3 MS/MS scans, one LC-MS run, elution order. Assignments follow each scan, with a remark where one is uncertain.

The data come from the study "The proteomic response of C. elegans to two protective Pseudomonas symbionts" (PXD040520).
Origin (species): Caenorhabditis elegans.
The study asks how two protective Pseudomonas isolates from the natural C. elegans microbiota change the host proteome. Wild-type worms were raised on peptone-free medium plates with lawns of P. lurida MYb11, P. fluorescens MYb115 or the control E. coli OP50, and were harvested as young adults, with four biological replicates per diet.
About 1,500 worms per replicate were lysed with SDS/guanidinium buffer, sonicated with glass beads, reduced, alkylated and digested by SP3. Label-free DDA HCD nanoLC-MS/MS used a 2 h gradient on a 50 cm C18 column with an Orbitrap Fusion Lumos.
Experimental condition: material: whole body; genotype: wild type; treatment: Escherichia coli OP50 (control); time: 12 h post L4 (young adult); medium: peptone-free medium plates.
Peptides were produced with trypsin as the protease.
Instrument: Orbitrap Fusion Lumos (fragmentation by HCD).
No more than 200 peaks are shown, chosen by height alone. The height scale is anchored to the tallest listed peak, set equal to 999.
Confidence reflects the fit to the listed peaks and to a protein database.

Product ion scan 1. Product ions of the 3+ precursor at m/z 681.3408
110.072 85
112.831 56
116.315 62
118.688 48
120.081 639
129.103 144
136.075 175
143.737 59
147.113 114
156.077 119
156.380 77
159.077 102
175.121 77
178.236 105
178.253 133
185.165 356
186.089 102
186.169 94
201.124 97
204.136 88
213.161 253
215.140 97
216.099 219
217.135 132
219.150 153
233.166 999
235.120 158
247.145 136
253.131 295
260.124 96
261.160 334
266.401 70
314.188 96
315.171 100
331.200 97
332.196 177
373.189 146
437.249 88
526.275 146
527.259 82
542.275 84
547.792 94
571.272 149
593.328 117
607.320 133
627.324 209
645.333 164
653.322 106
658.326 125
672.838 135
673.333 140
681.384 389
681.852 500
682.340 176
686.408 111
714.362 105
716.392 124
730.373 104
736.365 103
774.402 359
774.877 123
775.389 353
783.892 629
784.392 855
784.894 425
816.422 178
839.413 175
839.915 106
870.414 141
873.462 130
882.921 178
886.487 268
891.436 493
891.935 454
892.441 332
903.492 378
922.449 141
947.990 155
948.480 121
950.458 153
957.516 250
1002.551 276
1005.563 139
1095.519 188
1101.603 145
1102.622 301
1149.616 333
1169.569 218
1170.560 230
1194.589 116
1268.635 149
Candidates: {"FLSQPFQVAEVFTGHQGK, carrying a sodium ion in place of a proton (+21.982 Da) at an undetermined site": "90%"}
Precursor neutral mass: 2041.001 Da
Peak identities: y1 at 147.113, y2 at 204.136, y3 at 332.196, y5 at 526.275, y6 at 627.324, y7 at 774.402, y8 at 873.462, y10 at 1095.519, y11 at 1194.589, y14^2 at 783.892, y16^2 at 891.436, y17^2 at 947.990, b2 at 261.160, b10 at 1169.569, b11 at 1268.635, y1-H2O at 129.103, y3-NH3 at 315.171, y12-NH3^2 at 653.322, y14-H2O^2 at 774.877, y14-NH3^2 at 775.389, y15-NH3^2 at 839.413, y16-NH3^2 at 882.921, a2 at 233.166, int TG at 159.077, int QG at 186.089, int LS at 201.124, int SQ at 216.099, int VF-CO at 219.150, int VF at 247.145, int QPF at 373.189, immonium H at 110.072, immonium F at 120.081, y14^2 iso1 at 784.392, y14^2 iso2 at 784.894, y15-NH3^2 iso1 at 839.915, y16^2 iso1 at 891.935, y16^2 iso2 at 892.441

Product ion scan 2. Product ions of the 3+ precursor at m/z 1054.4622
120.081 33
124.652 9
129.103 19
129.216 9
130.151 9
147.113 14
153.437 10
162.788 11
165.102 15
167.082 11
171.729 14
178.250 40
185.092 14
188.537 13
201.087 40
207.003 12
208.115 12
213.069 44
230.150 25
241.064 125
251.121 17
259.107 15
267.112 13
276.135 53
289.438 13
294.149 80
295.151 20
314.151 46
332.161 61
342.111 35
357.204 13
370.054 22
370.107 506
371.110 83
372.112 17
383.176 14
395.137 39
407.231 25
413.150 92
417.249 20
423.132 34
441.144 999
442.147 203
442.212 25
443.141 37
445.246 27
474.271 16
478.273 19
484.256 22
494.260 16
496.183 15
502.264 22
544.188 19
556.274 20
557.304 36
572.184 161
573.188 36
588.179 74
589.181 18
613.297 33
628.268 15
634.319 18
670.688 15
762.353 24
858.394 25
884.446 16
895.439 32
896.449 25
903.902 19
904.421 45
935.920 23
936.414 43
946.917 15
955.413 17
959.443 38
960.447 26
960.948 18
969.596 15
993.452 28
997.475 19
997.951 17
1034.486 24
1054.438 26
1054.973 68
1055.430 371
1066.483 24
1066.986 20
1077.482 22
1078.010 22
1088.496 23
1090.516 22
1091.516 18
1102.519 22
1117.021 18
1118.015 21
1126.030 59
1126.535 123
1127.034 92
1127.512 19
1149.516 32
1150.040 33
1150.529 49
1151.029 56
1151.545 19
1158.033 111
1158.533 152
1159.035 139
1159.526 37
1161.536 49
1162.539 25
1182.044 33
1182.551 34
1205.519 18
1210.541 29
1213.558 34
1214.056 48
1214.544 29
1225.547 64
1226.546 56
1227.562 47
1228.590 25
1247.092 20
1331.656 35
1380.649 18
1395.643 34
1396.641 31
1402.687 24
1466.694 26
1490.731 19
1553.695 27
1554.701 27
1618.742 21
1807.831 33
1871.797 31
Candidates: {"C(+39.99)PEAMFQPSFLGMESAGIHETSYNSIM(+15.99)K": "75%"}
Precursor neutral mass: 3160.365 Da
Peak identities: y1 at 147.113, y2 at 294.149, y3 at 407.231, y4 at 494.260, y7 at 858.394, y8 at 959.443, y9 at 1088.496, y10 at 1225.547, y12 at 1395.643, y13 at 1466.694, y17^2 at 935.920, y21^2 at 1158.033, b2 at 241.064, b3 at 370.107, b4 at 441.144, b5 at 572.184, y1-H2O at 129.103, y2-CH4SO at 230.150, y2-H2O at 276.135, y12-CH4SO at 1331.656, y13-CH4SO at 1402.687, y21-NH3^2 at 1149.516, y22-NH3^2 at 1213.558, b4-H2O at 423.132, a2 at 213.069, a3 at 342.111, a4 at 413.150, a5 at 544.188, int PS-H2O at 167.082, int PS at 185.092, int EA at 201.087, int PSF-H2O at 314.151, int PSF at 332.161, int PSFL at 445.246, int PSFLG at 502.264, immonium F at 120.081, y2 iso1 at 295.151, b3 iso1 at 371.110, b3 iso2 at 372.112, b4 iso1 at 442.147, b5 iso1 at 573.188, y17^2 iso1 at 936.414, y8 iso1 at 960.447, y21^2 iso1 at 1158.533, y21^2 iso2 at 1159.035, y22-NH3^2 iso1 at 1214.056, y10 iso1 at 1226.546, y12 iso1 at 1396.641

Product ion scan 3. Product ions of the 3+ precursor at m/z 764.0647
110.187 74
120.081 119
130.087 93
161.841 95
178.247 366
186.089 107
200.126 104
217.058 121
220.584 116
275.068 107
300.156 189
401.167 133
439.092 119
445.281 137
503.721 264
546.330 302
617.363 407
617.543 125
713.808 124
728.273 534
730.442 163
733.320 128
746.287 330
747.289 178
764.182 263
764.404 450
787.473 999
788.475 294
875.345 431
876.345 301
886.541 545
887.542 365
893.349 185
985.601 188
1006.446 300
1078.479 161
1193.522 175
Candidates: {"(+26.02)-SGETEDTFIADLVVGLATGQIK": "80%"}
Precursor neutral mass: 2289.172 Da
Peak identities: y4 at 445.281, y5 at 546.330, y6 at 617.363, y7 at 730.442, y8 at 787.473, y9 at 886.541, y10 at 985.601, b4 at 401.167, b7 at 746.287, b8 at 893.349, b9 at 1006.446, y1-NH3 at 130.087, b7-H2O at 728.273, b8-H2O at 875.345, int GQ at 186.089, int IAD at 300.156, immonium F at 120.081, b7 iso1 at 747.289, y8 iso1 at 788.475, b8-H2O iso1 at 876.345, y9 iso1 at 887.542